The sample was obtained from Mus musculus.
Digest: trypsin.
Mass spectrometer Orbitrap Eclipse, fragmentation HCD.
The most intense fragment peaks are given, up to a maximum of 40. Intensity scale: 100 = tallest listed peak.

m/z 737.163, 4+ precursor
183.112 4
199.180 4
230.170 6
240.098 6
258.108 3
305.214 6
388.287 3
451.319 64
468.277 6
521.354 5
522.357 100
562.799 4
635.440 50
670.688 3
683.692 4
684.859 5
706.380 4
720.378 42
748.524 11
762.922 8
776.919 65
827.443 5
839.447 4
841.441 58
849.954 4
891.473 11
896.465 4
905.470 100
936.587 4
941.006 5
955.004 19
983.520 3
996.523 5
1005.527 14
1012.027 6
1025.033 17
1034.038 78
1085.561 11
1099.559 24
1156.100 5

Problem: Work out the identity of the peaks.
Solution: y1 +K[+304.2071] = 451.32, y2 +A = 522.36, y3 +L = 635.44, y4 +L = 748.52, y6 +GM = 936.59, b1 +[+304.2071]-Y = 468.28, b4 +LEE = 839.45, b6²⁺ +ER = 562.80, b8²⁺ +PF = 684.86, b9²⁺ +A = 720.38, b10²⁺ +I = 776.92, b11²⁺ +E = 841.44, b12²⁺ +Q = 905.47, b13²⁺ +V = 955.00, b14²⁺ +T = 1005.53, b15²⁺ +G = 1034.04, b16²⁺ +M = 1099.56, b17²⁺ +L = 1156.10, b12-H2O²⁺ = 896.47, b14-H2O²⁺ = 996.52, b15-H2O²⁺ = 1025.03, internal-EQ-H2O = 240.10, internal-EQ = 258.11, cleaved tag = 305.21

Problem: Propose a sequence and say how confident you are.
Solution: [+304.2071]-YLEEERPFAIEQVTGMLLAK[+304.2071]
ID confidence: 99%
Alternative assignments: none

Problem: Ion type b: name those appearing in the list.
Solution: b1, b4, b6, b8, b9, b10, b11, b12, b13, b14, b15, b16 and b17.

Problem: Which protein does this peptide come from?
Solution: Heat shock 70 kDa protein 4L (Hspa4l, P48722), residues 105 to 124.

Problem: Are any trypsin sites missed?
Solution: Missed sites: 0.